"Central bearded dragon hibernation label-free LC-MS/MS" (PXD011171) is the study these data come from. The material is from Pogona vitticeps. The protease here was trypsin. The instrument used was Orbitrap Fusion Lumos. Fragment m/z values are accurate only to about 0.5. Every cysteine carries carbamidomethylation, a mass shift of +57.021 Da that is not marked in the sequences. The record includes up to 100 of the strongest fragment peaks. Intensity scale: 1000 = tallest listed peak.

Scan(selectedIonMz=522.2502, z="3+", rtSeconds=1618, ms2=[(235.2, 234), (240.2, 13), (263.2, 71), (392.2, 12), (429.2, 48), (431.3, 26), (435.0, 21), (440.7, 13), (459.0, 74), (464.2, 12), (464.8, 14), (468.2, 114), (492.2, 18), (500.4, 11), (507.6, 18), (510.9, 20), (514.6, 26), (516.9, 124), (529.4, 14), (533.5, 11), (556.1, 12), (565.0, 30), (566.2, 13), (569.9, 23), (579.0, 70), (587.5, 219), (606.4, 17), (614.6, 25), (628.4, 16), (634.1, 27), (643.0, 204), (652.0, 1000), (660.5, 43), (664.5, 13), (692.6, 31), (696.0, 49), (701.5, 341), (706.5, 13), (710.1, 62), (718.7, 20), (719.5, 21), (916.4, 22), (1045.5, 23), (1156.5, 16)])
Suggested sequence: YVEKEGRHCCVK
Estimated probability: 99%
Formula: C65H105N21O20S2
Calculated mass: 1563.7286 Da
Bond coverage: 7 of 11
Order not shown by the fragments: G6-C10
Fragment annotation:
y7: 916.4
y7 2+: 459.0
y8: 1045.5
y9 2+: 587.5
y10 2+: 652.0
y11 2+: 701.5
y11 3+: 468.2
b2: 263.2
b10 2+: 660.5
b11 2+: 710.1
y10-H2O 2+: 643.0
y11-H2O 2+: 692.6
a2: 235.2